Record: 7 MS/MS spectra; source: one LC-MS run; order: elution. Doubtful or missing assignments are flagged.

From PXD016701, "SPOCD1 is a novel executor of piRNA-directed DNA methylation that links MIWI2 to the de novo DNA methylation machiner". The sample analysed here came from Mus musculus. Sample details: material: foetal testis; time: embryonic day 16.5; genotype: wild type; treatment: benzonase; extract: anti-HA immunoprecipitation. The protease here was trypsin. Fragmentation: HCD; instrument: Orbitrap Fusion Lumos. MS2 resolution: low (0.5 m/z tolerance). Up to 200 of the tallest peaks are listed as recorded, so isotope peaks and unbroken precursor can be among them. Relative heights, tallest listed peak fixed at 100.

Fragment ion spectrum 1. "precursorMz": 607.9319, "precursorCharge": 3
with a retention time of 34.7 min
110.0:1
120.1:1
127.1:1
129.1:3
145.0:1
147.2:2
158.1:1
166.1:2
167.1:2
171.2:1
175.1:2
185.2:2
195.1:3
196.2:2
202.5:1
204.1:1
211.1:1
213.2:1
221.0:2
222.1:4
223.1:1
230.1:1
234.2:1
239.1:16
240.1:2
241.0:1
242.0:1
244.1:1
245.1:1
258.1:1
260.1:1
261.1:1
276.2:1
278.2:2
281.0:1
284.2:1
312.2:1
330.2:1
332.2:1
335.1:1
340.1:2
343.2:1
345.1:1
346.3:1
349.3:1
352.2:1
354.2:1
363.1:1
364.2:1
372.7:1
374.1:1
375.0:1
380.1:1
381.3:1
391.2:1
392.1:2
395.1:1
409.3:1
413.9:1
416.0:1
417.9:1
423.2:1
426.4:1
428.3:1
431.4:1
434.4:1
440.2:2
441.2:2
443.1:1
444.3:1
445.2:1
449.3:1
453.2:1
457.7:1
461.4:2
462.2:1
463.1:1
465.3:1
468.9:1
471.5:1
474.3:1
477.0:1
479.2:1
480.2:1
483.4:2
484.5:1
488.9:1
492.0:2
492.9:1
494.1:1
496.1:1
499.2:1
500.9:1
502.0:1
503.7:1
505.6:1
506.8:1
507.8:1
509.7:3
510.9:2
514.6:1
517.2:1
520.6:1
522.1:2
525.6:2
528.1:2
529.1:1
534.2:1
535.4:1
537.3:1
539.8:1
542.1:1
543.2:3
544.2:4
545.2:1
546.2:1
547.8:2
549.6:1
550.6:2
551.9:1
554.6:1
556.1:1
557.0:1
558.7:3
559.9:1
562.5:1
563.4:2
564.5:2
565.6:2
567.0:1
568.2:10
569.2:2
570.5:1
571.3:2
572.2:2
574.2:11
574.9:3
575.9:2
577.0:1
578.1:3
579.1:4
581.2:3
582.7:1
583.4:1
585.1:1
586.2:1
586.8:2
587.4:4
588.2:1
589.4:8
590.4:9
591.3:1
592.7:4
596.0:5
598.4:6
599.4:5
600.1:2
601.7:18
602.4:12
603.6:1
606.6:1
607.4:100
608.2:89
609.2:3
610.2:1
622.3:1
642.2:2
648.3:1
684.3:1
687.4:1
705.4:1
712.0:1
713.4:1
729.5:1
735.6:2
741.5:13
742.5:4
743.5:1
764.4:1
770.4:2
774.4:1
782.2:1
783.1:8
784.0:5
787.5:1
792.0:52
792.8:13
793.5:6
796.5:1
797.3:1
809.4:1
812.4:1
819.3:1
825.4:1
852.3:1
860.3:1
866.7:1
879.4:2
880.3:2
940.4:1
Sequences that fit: {"THTGERPYPC[+57.0215]TEC[+57.0215]GR isolated at M+1": "99%"}
Molecular formula: C73H113N25O26S2
Protein's organism: Mus musculus
Order taken from the database: G4-Y8, C10-G14
Annotated peaks: 110.0 [H immonium] | 175.1 [y1] | 239.1 [b2] | 340.1 [b3] | 574.2 [y14^3] | 601.7 [prec-H2O^3] | 741.5 [y12^2] | 782.2 [y6] | 783.1 [y13-H2O^2] | 792.0 [y13^2] | 879.4 [y7]

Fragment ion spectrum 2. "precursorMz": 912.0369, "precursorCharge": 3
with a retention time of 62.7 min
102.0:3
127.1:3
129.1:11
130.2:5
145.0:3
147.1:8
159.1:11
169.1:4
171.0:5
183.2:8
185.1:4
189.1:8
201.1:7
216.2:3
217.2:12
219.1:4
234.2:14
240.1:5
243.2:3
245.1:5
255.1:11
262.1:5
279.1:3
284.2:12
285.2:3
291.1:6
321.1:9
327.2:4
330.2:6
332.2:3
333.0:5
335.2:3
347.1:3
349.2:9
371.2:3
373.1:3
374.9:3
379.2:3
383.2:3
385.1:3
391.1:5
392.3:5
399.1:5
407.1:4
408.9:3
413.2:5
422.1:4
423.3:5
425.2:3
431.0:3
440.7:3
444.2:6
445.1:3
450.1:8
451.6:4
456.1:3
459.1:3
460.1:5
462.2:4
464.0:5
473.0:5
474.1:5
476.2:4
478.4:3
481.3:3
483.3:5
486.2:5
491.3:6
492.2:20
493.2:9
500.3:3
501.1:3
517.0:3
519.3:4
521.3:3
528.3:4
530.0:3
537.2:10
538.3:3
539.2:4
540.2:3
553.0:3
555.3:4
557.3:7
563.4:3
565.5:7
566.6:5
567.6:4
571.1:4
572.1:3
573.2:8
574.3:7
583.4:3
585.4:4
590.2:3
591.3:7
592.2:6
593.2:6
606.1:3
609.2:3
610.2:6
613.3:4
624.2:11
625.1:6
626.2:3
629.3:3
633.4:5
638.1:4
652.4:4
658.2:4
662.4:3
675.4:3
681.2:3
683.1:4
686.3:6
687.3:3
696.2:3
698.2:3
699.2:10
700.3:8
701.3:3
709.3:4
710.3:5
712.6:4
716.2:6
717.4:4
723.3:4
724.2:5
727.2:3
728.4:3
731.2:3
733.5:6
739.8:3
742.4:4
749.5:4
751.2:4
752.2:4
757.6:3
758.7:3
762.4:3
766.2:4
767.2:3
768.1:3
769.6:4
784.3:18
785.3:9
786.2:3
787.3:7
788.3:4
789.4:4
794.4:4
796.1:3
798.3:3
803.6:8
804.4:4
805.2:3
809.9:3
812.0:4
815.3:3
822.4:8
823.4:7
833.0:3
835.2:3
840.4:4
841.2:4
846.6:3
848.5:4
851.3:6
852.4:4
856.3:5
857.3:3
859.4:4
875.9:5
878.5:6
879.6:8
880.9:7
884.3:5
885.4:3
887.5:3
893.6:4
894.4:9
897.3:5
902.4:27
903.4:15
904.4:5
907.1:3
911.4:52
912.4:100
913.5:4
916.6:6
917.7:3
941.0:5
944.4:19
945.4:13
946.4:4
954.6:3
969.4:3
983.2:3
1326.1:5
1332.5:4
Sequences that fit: {"SELEKEADPADESGGSWC[+57.0215]C[+57.0215]SSTDSK isolated at M+2": "99%"}
Molecular formula: C108H166N30O49S2
Protein's organism: Mus musculus
Order taken from the database: S1-L3, K5-E6, P9-W17
Annotated peaks: 129.1 [y1-H2O] | 147.1 [y1] | 159.1 [W immonium] | 189.1 [a2] | 217.2 [b2 or y2-NH3] | 234.2 [y2] | 330.2 [b3] | 349.2 [y3] | 450.1 [y4] | 459.1 [b4] | 537.2 [y5] | 538.3 [y5 isotope] | 624.2 [y6] | 625.1 [y6 isotope] | 716.2 [b6] | 784.3 [y7] | 785.3 [y7 isotope] | 787.3 [b7] | 788.3 [b7 isotope] | 884.3 [b8-H2O] | 902.4 [b8] | 903.4 [b8 isotope] | 944.4 [y8] | 945.4 [y8 isotope]

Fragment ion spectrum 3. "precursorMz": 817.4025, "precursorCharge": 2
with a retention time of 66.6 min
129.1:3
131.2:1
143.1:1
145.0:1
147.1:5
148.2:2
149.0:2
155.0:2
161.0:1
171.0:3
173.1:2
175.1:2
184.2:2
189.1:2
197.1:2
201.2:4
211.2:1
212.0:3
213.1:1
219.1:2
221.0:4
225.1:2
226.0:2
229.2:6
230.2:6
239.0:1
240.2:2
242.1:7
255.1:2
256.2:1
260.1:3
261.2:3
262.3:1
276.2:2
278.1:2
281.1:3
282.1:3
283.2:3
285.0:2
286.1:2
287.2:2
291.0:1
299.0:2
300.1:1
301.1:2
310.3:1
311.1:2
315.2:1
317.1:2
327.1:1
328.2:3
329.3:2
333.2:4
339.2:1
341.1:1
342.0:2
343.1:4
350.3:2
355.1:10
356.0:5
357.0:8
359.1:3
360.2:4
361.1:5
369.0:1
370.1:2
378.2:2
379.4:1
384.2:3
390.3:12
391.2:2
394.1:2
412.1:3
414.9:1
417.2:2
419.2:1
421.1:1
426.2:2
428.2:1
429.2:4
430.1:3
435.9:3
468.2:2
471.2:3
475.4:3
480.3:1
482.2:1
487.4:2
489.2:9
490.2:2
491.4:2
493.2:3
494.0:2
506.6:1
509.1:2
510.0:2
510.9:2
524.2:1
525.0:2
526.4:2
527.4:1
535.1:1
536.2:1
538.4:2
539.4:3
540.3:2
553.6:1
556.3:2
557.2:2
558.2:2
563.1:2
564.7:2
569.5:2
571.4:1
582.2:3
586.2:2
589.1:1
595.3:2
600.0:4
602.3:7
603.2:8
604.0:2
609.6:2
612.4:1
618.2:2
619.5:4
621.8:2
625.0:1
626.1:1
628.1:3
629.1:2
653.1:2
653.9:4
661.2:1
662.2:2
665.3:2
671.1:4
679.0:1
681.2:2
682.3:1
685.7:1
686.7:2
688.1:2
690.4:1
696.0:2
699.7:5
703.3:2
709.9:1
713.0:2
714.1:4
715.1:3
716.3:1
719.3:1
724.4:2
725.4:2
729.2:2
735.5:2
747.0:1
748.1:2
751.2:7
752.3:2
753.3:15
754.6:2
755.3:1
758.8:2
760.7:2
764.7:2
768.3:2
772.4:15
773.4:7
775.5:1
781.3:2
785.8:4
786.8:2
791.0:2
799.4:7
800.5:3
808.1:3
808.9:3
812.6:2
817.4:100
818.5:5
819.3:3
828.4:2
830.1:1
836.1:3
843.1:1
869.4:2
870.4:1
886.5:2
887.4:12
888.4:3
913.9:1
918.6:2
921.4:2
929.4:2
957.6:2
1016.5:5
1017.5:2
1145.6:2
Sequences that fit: {"STATQEEN[+0.9840]GLLVGGTR": "95%"}
Molecular formula: C66H112N20O28
Precursor error: -3.1 ppm
Order taken from the database: S1-T2, G9-L10, L11-V12
Annotated peaks: 171.0 [b2-H2O] | 175.1 [y1] | 189.1 [b2] | 242.1 [b3-H2O] | 260.1 [b3] | 276.2 [y2] | 333.2 [y3] | 343.1 [b4-H2O] | 361.1 [b4] | 390.3 [y4] | 391.2 [y4 isotope] | 471.2 [b5-H2O] | 489.2 [b5 or y5] | 602.3 [y6] | 618.2 [b6] | 719.3 [a7] | 772.4 [y8] | 773.4 [y8 isotope] | 887.4 [y9] | 888.4 [y9 isotope] | 1016.5 [y10] | 1017.5 [y10 isotope] | 1145.6 [y11]

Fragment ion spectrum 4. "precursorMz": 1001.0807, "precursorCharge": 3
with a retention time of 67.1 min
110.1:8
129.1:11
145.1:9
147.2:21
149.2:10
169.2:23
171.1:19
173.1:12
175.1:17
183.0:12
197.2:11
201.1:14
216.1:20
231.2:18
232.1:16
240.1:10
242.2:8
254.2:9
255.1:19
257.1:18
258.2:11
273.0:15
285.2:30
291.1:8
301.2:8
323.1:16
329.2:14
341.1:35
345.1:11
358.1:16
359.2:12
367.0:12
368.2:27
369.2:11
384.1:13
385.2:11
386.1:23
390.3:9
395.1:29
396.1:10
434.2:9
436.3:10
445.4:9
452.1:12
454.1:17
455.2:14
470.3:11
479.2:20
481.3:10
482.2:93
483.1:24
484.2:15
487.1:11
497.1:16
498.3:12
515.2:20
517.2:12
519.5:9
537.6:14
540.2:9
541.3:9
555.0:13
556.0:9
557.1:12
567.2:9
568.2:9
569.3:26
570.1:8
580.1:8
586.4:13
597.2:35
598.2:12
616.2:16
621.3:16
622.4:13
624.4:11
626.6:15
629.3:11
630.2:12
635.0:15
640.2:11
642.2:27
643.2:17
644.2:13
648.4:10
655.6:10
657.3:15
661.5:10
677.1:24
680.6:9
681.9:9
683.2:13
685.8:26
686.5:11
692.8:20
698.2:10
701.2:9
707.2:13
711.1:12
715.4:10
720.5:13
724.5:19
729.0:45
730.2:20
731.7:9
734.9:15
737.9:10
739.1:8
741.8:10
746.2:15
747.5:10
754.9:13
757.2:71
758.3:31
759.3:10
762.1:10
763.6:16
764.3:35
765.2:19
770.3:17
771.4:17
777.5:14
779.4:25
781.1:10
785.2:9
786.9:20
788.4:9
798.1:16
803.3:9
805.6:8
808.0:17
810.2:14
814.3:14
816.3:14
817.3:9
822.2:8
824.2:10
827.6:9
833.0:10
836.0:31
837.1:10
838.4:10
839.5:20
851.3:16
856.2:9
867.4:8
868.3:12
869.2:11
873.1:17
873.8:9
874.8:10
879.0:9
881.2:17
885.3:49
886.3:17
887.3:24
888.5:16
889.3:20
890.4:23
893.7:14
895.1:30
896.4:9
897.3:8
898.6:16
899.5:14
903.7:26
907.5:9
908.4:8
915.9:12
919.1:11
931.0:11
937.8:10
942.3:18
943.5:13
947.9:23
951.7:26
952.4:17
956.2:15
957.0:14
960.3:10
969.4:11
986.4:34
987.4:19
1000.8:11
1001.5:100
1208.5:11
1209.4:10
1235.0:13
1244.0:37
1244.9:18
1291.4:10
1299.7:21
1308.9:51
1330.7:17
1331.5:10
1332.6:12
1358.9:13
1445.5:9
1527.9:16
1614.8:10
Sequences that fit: {"LGNTEAC[+57.0215]SPC[+57.0215]HC[+57.0215]SPVGSLSTQC[+57.0215]DSYGR isolated at M+1": "70%", "LGNTEAC[+57.0215]SPC[+57.0215]HC[+57.0215]SPVGSLSTQ[+0.9840]C[+57.0215]DSYGR": "5%", "another sequence or form": "25%"}
Annotated peaks (first sequence): 110.1 [H immonium] | 171.1 [b2] | 175.1 [y1] | 232.1 [y2] | 257.1 [a3] | 285.2 [b3] | 386.1 [b4] | 395.1 [y3] | 396.1 [y3 isotope] | 482.2 [y4] | 483.1 [y4 isotope] | 515.2 [b5] | 597.2 [y5] | 598.2 [y5 isotope] | 715.4 [y13^2] | 737.9 [b13^2] | 746.2 [b7] | 757.2 [y6] | 758.3 [y6 isotope] | 764.3 [y14^2] | 816.3 [b8-NH3] | 817.3 [b8-NH3 isotope] | 836.0 [b15^2] | 868.3 [y7-NH3] | 885.3 [y7] | 886.3 [y7 isotope] | 986.4 [y8] | 987.4 [y8 isotope] | 1244.0 [y22^2]

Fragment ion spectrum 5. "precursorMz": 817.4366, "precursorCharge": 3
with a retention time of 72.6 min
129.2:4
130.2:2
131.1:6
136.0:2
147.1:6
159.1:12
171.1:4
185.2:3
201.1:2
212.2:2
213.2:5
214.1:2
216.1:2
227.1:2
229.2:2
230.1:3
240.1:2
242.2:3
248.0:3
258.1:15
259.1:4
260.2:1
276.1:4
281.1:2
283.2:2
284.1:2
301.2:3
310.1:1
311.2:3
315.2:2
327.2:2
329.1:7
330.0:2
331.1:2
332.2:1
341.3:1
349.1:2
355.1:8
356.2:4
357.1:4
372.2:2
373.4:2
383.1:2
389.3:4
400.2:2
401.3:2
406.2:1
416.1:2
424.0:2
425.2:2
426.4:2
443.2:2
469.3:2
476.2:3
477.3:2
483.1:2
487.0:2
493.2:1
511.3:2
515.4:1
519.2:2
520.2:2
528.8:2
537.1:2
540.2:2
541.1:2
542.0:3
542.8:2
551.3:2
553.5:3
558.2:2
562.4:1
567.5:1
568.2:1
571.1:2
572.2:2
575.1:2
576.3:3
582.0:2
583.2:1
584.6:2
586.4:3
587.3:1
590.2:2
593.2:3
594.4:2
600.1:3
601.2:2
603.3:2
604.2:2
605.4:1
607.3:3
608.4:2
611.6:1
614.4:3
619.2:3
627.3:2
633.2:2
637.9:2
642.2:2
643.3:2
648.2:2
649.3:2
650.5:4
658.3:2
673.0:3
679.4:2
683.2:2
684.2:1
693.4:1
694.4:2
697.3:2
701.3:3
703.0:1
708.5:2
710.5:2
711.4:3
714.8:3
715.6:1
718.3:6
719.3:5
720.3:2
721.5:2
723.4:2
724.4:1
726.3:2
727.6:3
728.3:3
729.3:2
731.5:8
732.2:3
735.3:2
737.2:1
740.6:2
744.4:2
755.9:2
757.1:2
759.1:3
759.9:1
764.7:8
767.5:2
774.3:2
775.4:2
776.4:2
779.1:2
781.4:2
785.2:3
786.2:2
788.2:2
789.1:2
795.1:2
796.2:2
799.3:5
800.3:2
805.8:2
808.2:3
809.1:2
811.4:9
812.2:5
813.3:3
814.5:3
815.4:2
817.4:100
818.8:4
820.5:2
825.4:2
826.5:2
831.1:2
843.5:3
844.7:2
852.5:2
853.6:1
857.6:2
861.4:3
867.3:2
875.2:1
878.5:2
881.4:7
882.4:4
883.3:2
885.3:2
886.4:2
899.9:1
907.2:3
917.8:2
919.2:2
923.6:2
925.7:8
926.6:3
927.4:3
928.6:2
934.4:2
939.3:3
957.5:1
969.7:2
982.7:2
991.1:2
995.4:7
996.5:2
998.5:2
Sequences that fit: {"SAVAASLKDKEILQNYNQSLEK isolated at M+1": "99%"}
Molecular formula: C106H177N29O37
Protein's organism: Mus musculus
Order taken from the database: S1-A2, S6-L7, K8-D9, K10-Q14
Annotated peaks: 131.1 [a2] | 136.0 [Y immonium] | 147.1 [y1] | 159.1 [b2] | 230.1 [a3] | 258.1 [b3] | 276.1 [y2] | 329.1 [b4] | 389.3 [y3] | 400.2 [b5] | 476.2 [y4] | 604.2 [y5] | 718.3 [y6] | 764.7 [y20^3] | 811.4 [prec-H2O^3] | 843.5 [b9] | 881.4 [y7] | 882.4 [y7 isotope] | 925.7 [y15^2] | 995.4 [y8] | 996.5 [y8 isotope]

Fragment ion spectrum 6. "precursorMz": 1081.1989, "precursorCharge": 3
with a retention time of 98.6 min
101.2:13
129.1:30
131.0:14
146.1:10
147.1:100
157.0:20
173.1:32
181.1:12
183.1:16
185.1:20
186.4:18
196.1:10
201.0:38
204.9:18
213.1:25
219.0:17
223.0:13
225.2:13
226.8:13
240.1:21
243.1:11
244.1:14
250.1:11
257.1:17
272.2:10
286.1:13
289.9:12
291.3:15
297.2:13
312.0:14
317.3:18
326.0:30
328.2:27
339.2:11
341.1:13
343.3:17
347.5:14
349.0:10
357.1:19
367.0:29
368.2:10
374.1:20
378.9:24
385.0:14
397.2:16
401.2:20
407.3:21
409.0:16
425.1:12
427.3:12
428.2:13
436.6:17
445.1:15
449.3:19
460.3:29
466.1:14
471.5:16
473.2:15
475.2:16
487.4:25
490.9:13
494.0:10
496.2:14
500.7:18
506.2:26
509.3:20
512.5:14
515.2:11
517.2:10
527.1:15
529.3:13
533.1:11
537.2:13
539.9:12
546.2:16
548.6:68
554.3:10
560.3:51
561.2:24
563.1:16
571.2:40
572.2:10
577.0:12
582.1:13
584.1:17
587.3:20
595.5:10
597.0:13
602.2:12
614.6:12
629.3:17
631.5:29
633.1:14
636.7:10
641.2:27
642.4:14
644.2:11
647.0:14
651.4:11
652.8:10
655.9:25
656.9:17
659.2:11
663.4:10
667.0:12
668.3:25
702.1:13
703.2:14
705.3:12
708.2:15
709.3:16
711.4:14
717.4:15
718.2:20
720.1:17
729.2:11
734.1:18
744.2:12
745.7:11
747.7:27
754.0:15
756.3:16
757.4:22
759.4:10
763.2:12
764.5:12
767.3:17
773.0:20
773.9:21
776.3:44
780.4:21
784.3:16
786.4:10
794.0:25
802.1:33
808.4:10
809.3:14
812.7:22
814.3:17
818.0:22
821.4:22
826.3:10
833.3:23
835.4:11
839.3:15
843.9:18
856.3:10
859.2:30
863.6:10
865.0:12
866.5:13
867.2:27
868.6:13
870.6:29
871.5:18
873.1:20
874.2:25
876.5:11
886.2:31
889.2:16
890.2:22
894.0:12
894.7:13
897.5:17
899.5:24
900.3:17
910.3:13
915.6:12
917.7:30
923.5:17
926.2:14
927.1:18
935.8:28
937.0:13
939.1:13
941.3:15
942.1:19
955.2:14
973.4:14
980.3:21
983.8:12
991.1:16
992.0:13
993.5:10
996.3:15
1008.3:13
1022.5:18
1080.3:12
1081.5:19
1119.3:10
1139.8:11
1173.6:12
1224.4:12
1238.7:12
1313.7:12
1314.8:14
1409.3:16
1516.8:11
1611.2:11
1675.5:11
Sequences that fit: {"RDTSSNDIN[+0.9840]GGVEPTPSTVSTPSPSADLLGLR": "25%", "another sequence or form": "75%"}
Annotated peaks: 129.1 [a1] | 173.1 [y3^2] | 244.1 [a2] | 272.2 [b2] | 460.3 [b4] | 571.2 [y5] | 572.2 [y5 isotope] | 757.4 [y7] | 776.3 [b7] | 821.4 [b16^2] | 865.0 [b17^2] | 915.6 [b18^2] | 1313.7 [y13]

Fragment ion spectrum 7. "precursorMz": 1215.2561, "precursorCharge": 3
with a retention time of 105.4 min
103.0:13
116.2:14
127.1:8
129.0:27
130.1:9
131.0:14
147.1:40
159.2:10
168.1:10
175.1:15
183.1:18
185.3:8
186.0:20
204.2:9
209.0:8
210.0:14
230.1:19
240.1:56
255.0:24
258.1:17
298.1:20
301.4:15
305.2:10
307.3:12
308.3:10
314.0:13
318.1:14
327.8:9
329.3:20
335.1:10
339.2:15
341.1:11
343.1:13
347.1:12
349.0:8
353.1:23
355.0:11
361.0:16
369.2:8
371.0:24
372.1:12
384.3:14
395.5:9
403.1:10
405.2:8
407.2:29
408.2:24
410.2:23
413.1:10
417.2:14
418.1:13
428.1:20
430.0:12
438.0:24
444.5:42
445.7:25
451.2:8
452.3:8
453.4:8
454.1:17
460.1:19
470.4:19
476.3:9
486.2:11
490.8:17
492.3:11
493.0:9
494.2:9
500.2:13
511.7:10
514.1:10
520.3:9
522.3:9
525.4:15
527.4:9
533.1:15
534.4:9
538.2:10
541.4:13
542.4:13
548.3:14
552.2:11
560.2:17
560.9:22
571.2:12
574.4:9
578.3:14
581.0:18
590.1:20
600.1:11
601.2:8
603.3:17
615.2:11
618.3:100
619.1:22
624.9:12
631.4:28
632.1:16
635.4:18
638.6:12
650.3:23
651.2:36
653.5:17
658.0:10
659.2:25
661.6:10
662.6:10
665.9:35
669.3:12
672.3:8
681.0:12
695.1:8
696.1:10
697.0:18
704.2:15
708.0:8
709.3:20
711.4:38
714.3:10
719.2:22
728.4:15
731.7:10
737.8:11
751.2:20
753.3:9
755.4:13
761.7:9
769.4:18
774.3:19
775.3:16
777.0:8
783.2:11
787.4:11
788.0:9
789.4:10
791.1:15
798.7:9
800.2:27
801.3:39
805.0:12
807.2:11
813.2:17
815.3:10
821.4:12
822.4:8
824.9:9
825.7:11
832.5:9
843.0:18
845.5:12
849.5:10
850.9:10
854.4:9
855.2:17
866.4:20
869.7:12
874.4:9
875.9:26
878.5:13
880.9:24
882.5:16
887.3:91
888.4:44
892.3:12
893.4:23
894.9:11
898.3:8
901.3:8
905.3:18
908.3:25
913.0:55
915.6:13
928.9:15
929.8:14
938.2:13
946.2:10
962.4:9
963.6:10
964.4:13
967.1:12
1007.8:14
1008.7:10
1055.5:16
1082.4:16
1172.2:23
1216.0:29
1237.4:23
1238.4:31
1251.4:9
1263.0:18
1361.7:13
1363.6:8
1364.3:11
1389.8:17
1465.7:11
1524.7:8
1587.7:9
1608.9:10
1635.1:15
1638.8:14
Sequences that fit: {"ASVLGLGDGEEAAPPLRSDPEGGDSPLPAPGDPLTC[+57.0215]K isolated at M+1": "75%", "another sequence or form": "25%"}
Annotated peaks: 147.1 [y1] | 240.1 [b3-H2O] | 258.1 [b3] | 428.1 [b5] | 444.5 [y8^2] | 541.4 [b6] | 618.3 [y5] | 887.3 [y8] | 888.4 [y8 isotope] | 967.1 [b20^2] | 1055.5 [y10] | 1237.4 [y24^2] | 1238.4 [b26^2] | 1465.7 [y29^2] | 1524.7 [y15]